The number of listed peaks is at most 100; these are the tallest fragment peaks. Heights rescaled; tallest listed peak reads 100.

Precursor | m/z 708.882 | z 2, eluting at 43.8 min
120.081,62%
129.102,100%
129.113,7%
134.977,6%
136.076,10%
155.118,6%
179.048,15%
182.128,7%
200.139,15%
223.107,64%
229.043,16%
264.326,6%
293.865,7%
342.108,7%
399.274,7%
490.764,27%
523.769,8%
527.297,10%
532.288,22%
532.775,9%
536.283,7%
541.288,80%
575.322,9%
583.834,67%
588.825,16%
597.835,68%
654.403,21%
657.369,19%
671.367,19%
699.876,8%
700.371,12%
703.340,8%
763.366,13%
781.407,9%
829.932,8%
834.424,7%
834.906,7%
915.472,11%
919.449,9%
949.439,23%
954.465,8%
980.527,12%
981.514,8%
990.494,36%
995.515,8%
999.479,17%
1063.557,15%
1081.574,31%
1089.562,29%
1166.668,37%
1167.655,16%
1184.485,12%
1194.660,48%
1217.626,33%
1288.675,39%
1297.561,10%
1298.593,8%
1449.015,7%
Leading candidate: KAQVARPGGDTIFG (prob. 99%)
Formula: C62H101N19O19 | Monoisotopic mass: 1415.7521 Da | Share of listed intensity explained: 62% | Bonds covered: 10 of 13 | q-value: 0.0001 | From protein: Adenosine 5'-monophosphoramidase HINT1 (HINT1, P49773) | Residues: 7-20 | Taxon: Homo sapiens | Neutral mass: 1415.749 Da
What each peak is: 223.11 -> y2 +FG, 763.37 -> y8, 919.45 -> y9 +R, 990.49 -> y10 +A, 1089.56 -> y11 +V, 1217.63 -> y12 +Q, 1288.68 -> y13 +A, 200.14 -> b2 +KA, 654.40 -> b6, 980.53 -> b10, 490.76 -> b10++, 1081.57 -> b11 +T, 541.29 -> b11++, 1194.66 -> b12 +I, 597.84 -> b12++, 671.37 -> b13++ +F, 536.28 -> y11-H2O++, 182.13 -> b2-H2O, 1063.56 -> b11-H2O, 532.29 -> b11-H2O++, 532.78 -> b11-NH3++, 588.83 -> b12-H2O++, 1166.67 -> a12, 699.88 -> precursor-H2O++, 700.37 -> precursor-NH3++, 120.08 -> Imm-F, 129.11 -> Imm-R

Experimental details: The sample was taken from Homo sapiens. Recorded for this sample: material: frontal cortex; clinical group: Alzheimer's disease. Proteins were subjected to digestion with Lys-N. For these measurements the instrument was Orbitrap Eclipse and fragmentation was done by HCD.